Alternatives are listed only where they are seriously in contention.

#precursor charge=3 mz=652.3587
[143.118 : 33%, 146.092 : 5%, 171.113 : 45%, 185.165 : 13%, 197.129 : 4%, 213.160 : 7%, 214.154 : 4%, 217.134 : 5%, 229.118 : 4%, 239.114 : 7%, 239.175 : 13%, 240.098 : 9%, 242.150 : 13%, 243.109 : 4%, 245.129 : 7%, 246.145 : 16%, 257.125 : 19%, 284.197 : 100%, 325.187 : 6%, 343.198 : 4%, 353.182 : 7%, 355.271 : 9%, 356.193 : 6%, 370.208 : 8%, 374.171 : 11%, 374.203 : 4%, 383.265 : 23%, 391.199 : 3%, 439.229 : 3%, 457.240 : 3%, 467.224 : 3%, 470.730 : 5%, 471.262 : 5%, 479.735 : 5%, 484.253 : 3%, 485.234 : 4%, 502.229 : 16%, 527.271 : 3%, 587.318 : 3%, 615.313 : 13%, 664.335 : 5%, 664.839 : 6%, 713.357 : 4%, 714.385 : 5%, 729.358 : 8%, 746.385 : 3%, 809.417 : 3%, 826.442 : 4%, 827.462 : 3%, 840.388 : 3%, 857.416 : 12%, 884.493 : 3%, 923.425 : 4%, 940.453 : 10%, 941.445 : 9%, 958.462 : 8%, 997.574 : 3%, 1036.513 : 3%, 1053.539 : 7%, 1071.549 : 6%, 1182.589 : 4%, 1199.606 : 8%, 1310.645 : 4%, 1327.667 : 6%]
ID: AVIVPFEQLNQTLQQIN (0.90)
Cleavages seen: 7 of 16; Taxon: Synechocystis sp.; Order not shown by the fragments: A1-V2, P5-Q8, N10-Q14, I16-N17
Identified fragments:
143.12: a2
171.11: b2
185.17: int. VI-CO
197.13: int. VP
213.16: int. VI
214.15: int. QL-CO
217.13: int. PF-CO
229.12: y2-NH3
242.15: int. QL
243.11: int. NQ
245.13: int. PF
246.15: y2
257.13: int. QQ
284.20: b3
325.19: int. QTL-H2O
343.20: int. QTL
355.27: a4
356.19: y3-H2O
370.21: int. LQQ
374.17: int. PFE
374.20: y3
383.27: b4
457.24: int. LNQT
484.25: y4-H2O
485.23: y4-NH3
502.23: int. PFEQ
615.31: int. PFEQL
729.36: int. PFEQLN
826.44: y7-H2O
884.49: b8
997.57: b9

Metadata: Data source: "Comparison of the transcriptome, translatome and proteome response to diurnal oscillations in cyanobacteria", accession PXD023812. The sample under study is from Synechocystis sp. PCC 6803 substr. GT-I. The peptides result from digestion with trypsin. These are HCD spectra acquired on Q Exactive HF.